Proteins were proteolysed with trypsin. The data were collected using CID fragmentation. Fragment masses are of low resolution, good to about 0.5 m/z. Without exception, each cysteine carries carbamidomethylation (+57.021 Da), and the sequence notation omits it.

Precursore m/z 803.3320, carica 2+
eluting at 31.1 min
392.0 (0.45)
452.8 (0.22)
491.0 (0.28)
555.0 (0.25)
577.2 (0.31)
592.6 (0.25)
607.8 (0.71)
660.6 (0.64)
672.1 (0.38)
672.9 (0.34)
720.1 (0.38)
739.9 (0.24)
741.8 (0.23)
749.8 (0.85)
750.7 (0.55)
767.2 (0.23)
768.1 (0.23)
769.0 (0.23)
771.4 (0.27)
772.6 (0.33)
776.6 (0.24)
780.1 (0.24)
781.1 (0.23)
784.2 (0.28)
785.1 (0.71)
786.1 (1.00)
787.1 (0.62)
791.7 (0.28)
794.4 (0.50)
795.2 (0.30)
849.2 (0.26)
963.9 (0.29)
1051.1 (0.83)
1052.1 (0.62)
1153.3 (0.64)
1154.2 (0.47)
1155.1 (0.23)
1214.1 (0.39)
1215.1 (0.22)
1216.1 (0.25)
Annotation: 392.0 (b3); 491.0 (y4); 555.0 (b4); 607.8 (y10++); 672.1 (y11++); 720.1 (y6); 794.4 (prec-H2O++); 849.2 (y7); 1051.1 (y9); 1052.1 (y9 M+1); 1214.1 (y10); 1215.1 (y10 M+1)
Likeliest peptide: DFEYN[+0.9840]SETQESQK [95%]
Mods: deamidation on N5; Elemental formula: C67H96N16O30; Precursor mass error: +1.0 ppm; Matched intensity: 33%; Backbone bonds with an ion: 6 of 12; Neutral mass: 1604.649 Da